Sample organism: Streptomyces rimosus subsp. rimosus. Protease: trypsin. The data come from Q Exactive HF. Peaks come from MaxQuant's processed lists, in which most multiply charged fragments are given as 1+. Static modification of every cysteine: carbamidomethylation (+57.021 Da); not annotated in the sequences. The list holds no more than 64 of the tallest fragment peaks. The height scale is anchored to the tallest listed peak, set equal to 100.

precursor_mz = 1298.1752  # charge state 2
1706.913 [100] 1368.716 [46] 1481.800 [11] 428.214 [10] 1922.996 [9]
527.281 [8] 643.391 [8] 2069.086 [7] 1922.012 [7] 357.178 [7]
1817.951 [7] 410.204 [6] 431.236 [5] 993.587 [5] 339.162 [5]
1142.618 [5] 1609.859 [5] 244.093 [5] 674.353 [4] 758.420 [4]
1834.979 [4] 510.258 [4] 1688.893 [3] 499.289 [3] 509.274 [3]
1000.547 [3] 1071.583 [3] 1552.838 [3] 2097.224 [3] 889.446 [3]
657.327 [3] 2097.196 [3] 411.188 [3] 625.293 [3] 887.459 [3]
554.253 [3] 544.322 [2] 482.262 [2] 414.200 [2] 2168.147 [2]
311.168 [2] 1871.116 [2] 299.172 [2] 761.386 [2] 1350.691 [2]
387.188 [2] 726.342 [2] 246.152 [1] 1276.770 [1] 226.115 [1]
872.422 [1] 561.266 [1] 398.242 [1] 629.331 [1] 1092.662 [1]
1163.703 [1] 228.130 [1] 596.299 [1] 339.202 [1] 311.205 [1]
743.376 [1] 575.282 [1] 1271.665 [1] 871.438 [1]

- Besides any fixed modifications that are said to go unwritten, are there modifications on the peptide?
  None to report.

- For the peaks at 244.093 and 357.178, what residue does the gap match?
  The distance between the peaks is 113.085, which fits the residue mass of leucine or isoleucine (L/I), 113.084.

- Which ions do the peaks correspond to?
  431.24 (y4), 544.32 (y5 +I), 643.39 (y6 +V), 758.42 (y7 +D), 887.46 (y8 +E), 1000.55 (y9 +L), 1071.58 (y10 +A), 1142.62 (y11 +A), 1271.67 (y12 +E), 1368.72 (y13 +P), 1481.80 (y14 +L), 1552.84 (y15 +A), 1609.86 (y16 +G), 1706.91 (y17 +P), 1834.98 (y18 +Q), 1922.01 (y19 +S), 2069.09 (y20 +F), 2168.15 (y21 +V), 244.09 (b2 +EN), 357.18 (b3 +I), 428.21 (b4 +A), 527.28 (b5 +V), 674.35 (b6 +F), 761.39 (b7 +S), 889.45 (b8 +Q), 1350.69 (y13-H2O), 1688.89 (y17-H2O), 1817.95 (y18-NH3), 339.16 (b3-H2O), 410.20 (b4-H2O), 411.19 (b4-NH3), 509.27 (b5-H2O), 510.26 (b5-NH3), 657.33 (b6-NH3), 743.38 (b7-H2O), 871.44 (b8-H2O), 872.42 (b8-NH3), 499.29 (a5), 299.17 (NIA internal), 339.20 (PGAL internal), 398.24 (NIAV internal), 482.26 (PEAAL internal)

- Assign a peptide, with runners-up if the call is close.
  - ENIAVFSQPGALPEAALEDVIGQAR: 0.99